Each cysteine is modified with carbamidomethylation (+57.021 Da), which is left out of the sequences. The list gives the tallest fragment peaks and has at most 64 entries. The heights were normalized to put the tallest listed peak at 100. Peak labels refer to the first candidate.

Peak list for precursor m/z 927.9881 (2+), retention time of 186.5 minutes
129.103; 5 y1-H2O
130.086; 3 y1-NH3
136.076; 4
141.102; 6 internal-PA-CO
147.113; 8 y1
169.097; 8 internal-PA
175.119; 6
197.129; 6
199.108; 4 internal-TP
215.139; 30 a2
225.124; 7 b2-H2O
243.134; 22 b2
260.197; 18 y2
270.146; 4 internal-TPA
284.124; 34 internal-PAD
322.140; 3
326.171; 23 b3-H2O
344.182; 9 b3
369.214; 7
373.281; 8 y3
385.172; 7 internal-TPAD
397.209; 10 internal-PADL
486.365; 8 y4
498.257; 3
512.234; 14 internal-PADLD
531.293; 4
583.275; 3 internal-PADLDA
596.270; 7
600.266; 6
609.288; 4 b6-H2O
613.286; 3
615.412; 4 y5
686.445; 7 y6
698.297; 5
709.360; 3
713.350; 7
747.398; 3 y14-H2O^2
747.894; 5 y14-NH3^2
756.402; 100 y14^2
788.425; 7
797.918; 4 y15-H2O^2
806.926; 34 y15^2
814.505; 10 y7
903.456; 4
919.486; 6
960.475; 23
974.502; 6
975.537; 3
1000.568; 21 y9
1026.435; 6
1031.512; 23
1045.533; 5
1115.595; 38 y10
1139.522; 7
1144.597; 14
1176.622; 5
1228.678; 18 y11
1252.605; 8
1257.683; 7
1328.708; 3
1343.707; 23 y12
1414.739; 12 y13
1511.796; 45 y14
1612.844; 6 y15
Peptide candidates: {"EITPADLDADQAELILK": "99%"}
Modified residues: none
Formula: C81H135N19O30
Calculated monoisotopic mass: 1853.9622 Da
Precursor mass error: -0.3 ppm
Intensity explained: 75%
Bonds covered: 14 of 16
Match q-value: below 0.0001
Order not fixed by the main ion series: E1-I2, A9-D10

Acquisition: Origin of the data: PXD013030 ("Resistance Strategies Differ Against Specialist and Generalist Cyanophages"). Experimental condition: organism: Synechococcus; treatment: cyanophage infection. The protease here was trypsin. Acquisition: HCD on Q Exactive.